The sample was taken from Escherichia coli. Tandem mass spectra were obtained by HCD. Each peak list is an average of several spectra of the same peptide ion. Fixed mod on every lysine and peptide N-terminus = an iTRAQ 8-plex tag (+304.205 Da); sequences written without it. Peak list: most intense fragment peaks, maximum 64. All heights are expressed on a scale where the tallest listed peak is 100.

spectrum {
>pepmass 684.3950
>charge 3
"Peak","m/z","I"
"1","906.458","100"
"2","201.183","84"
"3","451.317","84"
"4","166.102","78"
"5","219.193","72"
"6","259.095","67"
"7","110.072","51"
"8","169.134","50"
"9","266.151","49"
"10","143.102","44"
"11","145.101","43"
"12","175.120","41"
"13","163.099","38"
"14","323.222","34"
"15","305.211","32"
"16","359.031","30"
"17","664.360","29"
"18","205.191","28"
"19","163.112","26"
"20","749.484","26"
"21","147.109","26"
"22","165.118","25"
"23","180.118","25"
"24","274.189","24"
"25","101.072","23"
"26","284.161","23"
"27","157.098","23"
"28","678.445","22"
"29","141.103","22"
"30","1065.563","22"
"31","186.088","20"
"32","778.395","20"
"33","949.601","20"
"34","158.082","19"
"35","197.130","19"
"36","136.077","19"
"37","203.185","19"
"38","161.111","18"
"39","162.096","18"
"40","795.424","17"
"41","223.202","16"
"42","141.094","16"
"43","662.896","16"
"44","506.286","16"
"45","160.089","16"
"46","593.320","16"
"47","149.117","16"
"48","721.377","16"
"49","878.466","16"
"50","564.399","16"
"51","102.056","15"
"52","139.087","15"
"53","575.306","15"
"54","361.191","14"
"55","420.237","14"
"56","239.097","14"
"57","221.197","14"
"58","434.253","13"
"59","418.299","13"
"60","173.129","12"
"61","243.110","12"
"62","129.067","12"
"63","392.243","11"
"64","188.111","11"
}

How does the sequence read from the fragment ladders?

The precursor at m/z 684.3950, charge 3+, has a neutral mass of 2050.163 Da.

y ions in order from the C-terminus, measured from water plus a proton (19.018):
y1 451.317: +432.299 = K(+304.21)
y2 564.399: +113.082 = L/I
y3 678.445: +114.046 = N
y4 749.484: +71.039 = A
y6 949.601: +200.117 = a mass that would fit L/I + S, or T + V
Subtract the last y ion from the whole peptide (MH+): 1101.57 = a stretch of undetermined residues

The b series is read from the N-terminus and starts from a proton (1.007):
b1 392.243: +391.236 = S with the terminal +304.21
b2 506.286: +114.043 = N
b3 593.320: +87.034 = S
b4 664.360: +71.040 = A
b5 721.377: +57.017 = G
b6 778.395: +57.018 = G
b7 906.458: +128.063 = Q

b 906.458 plus y 949.601 differs from the neutral mass plus two protons by 196.12 = a mass that would fit P + V

These singly charged ions give only part of the sequence: SNSAGGQ[196.12 Da][200.117 Da]ANLK. Any L could be I.

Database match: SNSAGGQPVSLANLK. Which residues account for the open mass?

Gap 196.12 -> PV (196.121)
Gap 200.117 -> SL (200.116)
Its calculated mass is 2050.163 Da, and the precursor gives 2050.163.

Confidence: almost certain
Peak labels:
m/z 451.32: y1
m/z 564.40: y2
m/z 678.45: y3
m/z 749.48: y4
m/z 949.60: y6
m/z 392.24: b1
m/z 506.29: b2
m/z 593.32: b3
m/z 664.36: b4
m/z 721.38: b5
m/z 778.40: b6
m/z 906.46: b7
m/z 274.19: y2-NH3^2
m/z 575.31: b3-H2O
m/z 878.47: a7
m/z 186.09: internal AGG
m/z 243.11: internal GGQ
m/z 266.15: internal PVS-H2O
m/z 284.16: internal PVS
m/z 101.07: immonium Q
m/z 305.21: cleaved tag